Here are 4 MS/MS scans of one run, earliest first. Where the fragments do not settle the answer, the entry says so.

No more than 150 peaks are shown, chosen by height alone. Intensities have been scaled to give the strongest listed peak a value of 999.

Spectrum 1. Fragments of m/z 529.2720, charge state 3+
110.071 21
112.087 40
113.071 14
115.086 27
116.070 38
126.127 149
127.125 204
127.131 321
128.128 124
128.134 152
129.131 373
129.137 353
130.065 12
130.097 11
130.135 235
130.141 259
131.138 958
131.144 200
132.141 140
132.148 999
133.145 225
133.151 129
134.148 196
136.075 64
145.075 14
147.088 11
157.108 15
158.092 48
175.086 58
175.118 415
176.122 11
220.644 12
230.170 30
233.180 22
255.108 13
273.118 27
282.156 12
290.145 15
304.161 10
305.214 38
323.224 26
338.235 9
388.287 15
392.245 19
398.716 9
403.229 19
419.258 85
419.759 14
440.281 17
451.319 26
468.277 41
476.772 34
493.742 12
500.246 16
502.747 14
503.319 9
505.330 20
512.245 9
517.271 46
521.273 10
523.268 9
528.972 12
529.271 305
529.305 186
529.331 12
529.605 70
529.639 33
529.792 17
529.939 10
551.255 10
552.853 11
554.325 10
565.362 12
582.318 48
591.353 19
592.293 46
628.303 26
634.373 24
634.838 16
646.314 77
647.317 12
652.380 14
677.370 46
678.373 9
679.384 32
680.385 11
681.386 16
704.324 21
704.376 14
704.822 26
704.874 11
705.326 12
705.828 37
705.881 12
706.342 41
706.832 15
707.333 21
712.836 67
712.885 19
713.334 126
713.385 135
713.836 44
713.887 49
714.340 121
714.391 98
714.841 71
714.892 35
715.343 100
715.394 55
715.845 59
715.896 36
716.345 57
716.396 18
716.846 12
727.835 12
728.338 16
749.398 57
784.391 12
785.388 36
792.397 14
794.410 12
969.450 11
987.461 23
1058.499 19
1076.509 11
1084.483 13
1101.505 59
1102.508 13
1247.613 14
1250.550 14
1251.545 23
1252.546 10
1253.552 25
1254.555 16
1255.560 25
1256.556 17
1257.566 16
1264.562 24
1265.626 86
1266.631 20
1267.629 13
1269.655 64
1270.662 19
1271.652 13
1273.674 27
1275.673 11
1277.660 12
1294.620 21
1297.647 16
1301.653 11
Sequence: [+304.2071]-YNW[+15.9949]RENLDR
Confidence: 0.90
Not ruled out: none
Fragment annotation: {"132.148": "reporter ion", "131.138": "reporter ion", "175.118": "y1", "129.131": "reporter ion", "129.137": "reporter ion", "127.131": "reporter ion", "529.271": "precursor+++", "130.141": "reporter ion", "130.135": "reporter ion", "133.145": "reporter ion", "127.125": "reporter ion", "131.144": "reporter ion", "134.148": "reporter ion", "128.134": "reporter ion", "126.127": "reporter ion", "132.141": "reporter ion", "133.151": "reporter ion", "128.128": "reporter ion", "646.314": "y5", "529.605": "precursor+++ isotope", "136.075": "immonium Y", "1101.505": "y8-NH3", "158.092": "y1-NH3", "582.318": "b2", "592.293": "b6++", "517.271": "y4", "706.342": "b8++", "468.277": "b1", "112.087": "immonium R-NH3", "305.214": "cleaved tag", "785.388": "y6-NH3", "273.118": "y2-NH3", "628.303": "y5-H2O", "987.461": "y7-NH3", "403.229": "y3", "440.281": "a1", "500.246": "y4-NH3", "290.145": "y2", "157.108": "y1-H2O", "502.747": "y7++", "1102.508": "y8-NH3 isotope", "493.742": "y7-H2O++", "784.391": "b3", "647.317": "y5 isotope", "176.122": "y1 isotope", "529.939": "precursor+++ 2nd isotope", "554.325": "a2", "551.255": "y8-NH3++", "523.268": "precursor-H2O+++"}

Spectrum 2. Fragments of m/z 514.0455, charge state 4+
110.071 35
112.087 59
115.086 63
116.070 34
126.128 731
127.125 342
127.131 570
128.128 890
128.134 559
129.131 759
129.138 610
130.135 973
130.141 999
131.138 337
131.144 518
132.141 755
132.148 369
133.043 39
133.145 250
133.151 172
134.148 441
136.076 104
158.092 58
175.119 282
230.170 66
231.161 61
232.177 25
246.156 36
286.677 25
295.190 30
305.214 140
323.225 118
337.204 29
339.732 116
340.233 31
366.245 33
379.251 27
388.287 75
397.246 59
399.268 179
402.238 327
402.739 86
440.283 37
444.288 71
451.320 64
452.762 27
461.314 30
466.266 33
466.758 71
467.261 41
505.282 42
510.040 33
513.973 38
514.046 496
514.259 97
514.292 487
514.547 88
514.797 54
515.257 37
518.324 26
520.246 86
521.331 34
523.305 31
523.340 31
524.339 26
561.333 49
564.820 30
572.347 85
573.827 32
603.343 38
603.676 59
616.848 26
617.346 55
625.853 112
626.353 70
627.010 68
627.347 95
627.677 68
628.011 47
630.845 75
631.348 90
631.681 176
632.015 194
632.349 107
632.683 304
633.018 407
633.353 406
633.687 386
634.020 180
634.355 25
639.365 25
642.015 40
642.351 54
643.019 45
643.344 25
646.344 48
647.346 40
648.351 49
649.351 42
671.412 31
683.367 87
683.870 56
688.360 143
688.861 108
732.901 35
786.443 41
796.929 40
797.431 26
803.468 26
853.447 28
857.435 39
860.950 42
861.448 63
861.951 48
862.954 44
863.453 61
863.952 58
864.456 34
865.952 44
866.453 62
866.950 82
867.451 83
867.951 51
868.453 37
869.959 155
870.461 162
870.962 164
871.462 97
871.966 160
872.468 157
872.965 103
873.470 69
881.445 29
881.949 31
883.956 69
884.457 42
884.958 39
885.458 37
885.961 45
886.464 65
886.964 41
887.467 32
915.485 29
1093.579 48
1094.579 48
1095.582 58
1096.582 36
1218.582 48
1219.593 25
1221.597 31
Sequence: [+304.2071]-RQVDQ[+0.9840]LTNDK[+304.2071]AR
Confidence: 0.98
Not ruled out: none
Fragment annotation: {"130.141": "reporter ion", "130.135": "reporter ion", "128.128": "reporter ion", "129.131": "reporter ion", "132.141": "reporter ion", "126.128": "reporter ion", "129.138": "reporter ion", "127.131": "reporter ion", "128.134": "reporter ion", "131.144": "reporter ion", "514.046": "precursor++++", "514.292": "precursor++++ isotope", "134.148": "reporter ion", "132.148": "reporter ion", "127.125": "reporter ion", "131.138": "reporter ion", "402.238": "b4++", "175.119": "y1", "133.145": "reporter ion", "133.151": "reporter ion", "688.360": "b9++", "305.214": "cleaved tag", "339.732": "y3++", "625.853": "y8++", "688.861": "b9++ isotope", "631.348": "b8++ isotope", "514.547": "precursor++++ 2nd isotope", "683.367": "y9++", "402.739": "b4++ isotope", "572.347": "b2-NH3", "630.845": "b8++", "466.758": "b5++", "626.353": "y8++ isotope", "231.161": "b1++", "603.676": "b10+++ isotope", "397.246": "y4++", "112.087": "immonium R-NH3", "158.092": "y1-NH3", "683.870": "y9++ isotope", "617.346": "y8-NH3++", "514.797": "precursor++++ 3rd isotope", "561.333": "y7++", "467.261": "b5++ isotope", "786.443": "b4-NH3", "796.929": "y11++", "603.343": "b10+++", "246.156": "y2", "732.901": "y10++", "573.827": "b7++", "671.412": "b3-NH3", "340.233": "y3++ isotope", "523.305": "b6++", "295.190": "b2++", "564.820": "b7-H2O++", "461.314": "b1", "915.485": "b5-NH3", "803.468": "b4", "797.431": "y11++ isotope", "616.848": "y8-H2O++", "286.677": "b2-NH3++"}

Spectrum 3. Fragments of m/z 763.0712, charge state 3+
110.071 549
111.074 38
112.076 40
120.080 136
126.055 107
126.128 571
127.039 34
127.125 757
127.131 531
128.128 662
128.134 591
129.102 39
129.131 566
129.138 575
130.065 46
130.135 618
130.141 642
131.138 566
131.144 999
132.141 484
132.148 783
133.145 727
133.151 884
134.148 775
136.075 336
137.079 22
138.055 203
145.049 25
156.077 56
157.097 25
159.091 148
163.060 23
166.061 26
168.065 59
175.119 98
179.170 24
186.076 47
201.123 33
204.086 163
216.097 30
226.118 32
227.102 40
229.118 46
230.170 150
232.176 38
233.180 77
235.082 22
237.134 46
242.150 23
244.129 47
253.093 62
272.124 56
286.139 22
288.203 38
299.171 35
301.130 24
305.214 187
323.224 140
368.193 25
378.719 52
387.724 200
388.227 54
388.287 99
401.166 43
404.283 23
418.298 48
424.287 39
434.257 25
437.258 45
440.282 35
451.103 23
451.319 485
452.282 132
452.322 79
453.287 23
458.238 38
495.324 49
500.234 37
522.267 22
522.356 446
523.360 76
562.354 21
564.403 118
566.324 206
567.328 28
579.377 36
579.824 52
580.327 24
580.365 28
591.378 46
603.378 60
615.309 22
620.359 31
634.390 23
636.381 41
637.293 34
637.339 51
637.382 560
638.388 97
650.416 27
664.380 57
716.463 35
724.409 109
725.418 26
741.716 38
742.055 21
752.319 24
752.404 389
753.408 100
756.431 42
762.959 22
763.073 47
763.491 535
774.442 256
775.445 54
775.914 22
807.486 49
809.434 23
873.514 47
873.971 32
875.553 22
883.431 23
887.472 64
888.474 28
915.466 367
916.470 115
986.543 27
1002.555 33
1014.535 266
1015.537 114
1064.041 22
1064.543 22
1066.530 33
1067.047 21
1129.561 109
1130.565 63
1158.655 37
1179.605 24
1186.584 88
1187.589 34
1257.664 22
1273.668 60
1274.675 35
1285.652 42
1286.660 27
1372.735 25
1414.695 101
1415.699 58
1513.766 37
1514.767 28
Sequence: [+304.2071]-FNWYVDGVEVHN[+0.9840]AK[+304.2071]
Confidence: 0.99
Not ruled out: none
Fragment annotation: {"131.144": "reporter ion", "133.151": "reporter ion", "132.148": "reporter ion", "134.148": "reporter ion", "127.125": "reporter ion", "133.145": "reporter ion", "128.128": "reporter ion", "130.141": "reporter ion", "130.135": "reporter ion", "128.134": "reporter ion", "129.138": "reporter ion", "126.128": "reporter ion", "131.138": "reporter ion", "129.131": "reporter ion", "637.382": "y3", "110.071": "immonium H", "127.131": "reporter ion", "451.319": "y1", "132.141": "reporter ion", "522.356": "y2", "752.404": "b3", "915.466": "b4", "136.075": "immonium Y", "1014.535": "b5", "774.442": "y4", "566.324": "b2", "387.724": "y4++", "305.214": "cleaved tag", "159.091": "immonium W", "120.080": "immonium F", "452.282": "b1", "916.470": "b4 isotope", "1015.537": "b5 isotope", "724.409": "a3", "1129.561": "b6", "1414.695": "b9", "753.408": "b3 isotope", "638.388": "y3 isotope", "1186.584": "b7", "452.322": "y1 isotope", "523.360": "y2 isotope", "887.472": "a4", "1130.565": "b6 isotope", "253.093": "int HN[+0.9840]", "1273.668": "y9", "1415.699": "b9 isotope", "272.124": "int VDG", "388.227": "y4++ isotope", "775.445": "y4 isotope", "579.824": "y8++", "637.339": "y9++", "873.514": "y5", "763.073": "precursor+++", "237.134": "int VH", "229.118": "int VE", "437.258": "y5++", "401.166": "int DGVE", "1285.652": "b8", "756.431": "y4-H2O", "424.287": "a1", "129.102": "int GV-CO", "111.074": "immonium H isotope", "1513.766": "b10", "1274.675": "y9 isotope", "1187.589": "b7 isotope", "201.123": "int VE-CO", "1002.555": "y6", "620.359": "y3-NH3", "1514.767": "b10 isotope", "888.474": "a4 isotope", "567.328": "b2 isotope", "1286.660": "b8 isotope", "986.543": "a5", "725.418": "a3 isotope", "157.097": "int GV", "1372.735": "y10", "580.327": "y8++ isotope", "301.130": "int NW", "883.431": "b12++", "453.287": "b1 isotope", "1257.664": "a8", "137.079": "immonium Y isotope", "286.139": "int GVE"}

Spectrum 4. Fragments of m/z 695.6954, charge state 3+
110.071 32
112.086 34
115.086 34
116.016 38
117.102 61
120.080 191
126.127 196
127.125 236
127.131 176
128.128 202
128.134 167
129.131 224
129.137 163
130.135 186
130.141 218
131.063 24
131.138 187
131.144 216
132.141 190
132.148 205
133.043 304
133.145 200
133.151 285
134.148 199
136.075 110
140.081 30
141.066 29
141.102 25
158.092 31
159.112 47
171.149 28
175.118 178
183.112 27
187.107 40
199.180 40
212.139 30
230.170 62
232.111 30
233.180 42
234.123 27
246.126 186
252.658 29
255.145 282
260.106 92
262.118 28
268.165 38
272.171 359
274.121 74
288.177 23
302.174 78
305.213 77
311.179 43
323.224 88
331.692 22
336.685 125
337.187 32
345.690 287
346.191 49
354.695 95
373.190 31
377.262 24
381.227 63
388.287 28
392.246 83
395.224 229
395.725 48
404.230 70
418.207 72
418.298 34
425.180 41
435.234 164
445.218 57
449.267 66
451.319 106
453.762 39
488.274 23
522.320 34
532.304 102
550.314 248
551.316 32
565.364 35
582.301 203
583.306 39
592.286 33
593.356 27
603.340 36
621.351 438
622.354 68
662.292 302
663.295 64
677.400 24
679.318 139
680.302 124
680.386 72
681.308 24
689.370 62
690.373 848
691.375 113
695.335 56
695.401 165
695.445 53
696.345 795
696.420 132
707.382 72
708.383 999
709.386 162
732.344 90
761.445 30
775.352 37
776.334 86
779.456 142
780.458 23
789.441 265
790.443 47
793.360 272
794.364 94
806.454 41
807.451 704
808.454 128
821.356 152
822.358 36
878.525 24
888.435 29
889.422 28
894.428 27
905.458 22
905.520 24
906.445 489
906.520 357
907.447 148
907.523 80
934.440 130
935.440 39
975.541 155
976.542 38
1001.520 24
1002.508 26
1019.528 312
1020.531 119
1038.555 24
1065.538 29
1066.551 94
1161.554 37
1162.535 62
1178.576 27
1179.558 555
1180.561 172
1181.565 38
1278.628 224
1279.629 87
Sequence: [+304.2071]-SGTASVVC[+57.0215]LLNN[-17.0265]FYPR
Confidence: 0.75
Not ruled out: none
Fragment annotation: {"708.383": "b5", "690.373": "b5-H2O", "807.451": "b6", "1179.558": "y9", "906.445": "y7", "621.351": "b4", "272.171": "y2", "906.520": "b7", "1019.528": "y8", "133.043": "immonium C(cam)", "662.292": "y5-NH3", "133.151": "reporter ion", "255.145": "y2-NH3", "793.360": "y6", "789.441": "b6-H2O", "550.314": "b3", "127.125": "reporter ion", "1278.628": "y10", "129.131": "reporter ion", "130.141": "reporter ion", "131.144": "reporter ion", "132.148": "reporter ion", "582.301": "y4", "128.128": "reporter ion", "133.145": "reporter ion", "134.148": "reporter ion", "126.127": "reporter ion", "120.080": "immonium F", "132.141": "reporter ion", "131.138": "reporter ion", "130.135": "reporter ion", "246.126": "int C[+57.0215]L-CO", "175.118": "y1", "127.131": "reporter ion", "1180.561": "y9 isotope", "128.134": "reporter ion", "435.234": "y3", "129.137": "reporter ion", "709.386": "b5 isotope", "907.447": "y7 isotope", "779.456": "a6", "679.318": "y5", "808.454": "b6 isotope", "1020.531": "y8 isotope", "691.375": "b5-H2O isotope", "136.075": "immonium Y", "532.304": "b3-H2O", "794.364": "y6 isotope", "1066.551": "b8", "260.106": "int VC[+57.0215]", "1279.629": "y10 isotope", "776.334": "y6-NH3", "392.246": "b1", "907.523": "b7 isotope", "305.213": "cleaved tag", "274.121": "int C[+57.0215]L", "418.207": "y3-NH3", "680.386": "a5", "622.354": "b4 isotope", "449.267": "b2", "663.295": "y5-NH3 isotope", "1162.535": "y9-NH3", "790.443": "b6-H2O isotope", "159.112": "int SV-CO", "187.107": "int SV", "583.306": "y4 isotope", "1181.565": "y9 2nd isotope", "603.340": "b4-H2O", "522.320": "a3", "112.086": "immonium R-NH3", "551.316": "b3 isotope", "158.092": "y1-NH3", "373.190": "int VC[+57.0215]L", "232.111": "int VC[+57.0215]-CO", "889.422": "y7-NH3", "593.356": "a4", "1002.508": "y8-NH3", "1038.555": "a8", "878.525": "a7", "780.458": "a6 isotope"}

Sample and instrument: The sample is from Homo sapiens. The proteins underwent trypsin digestion. Data were collected with HCD fragmentation on Orbitrap Exploris 480.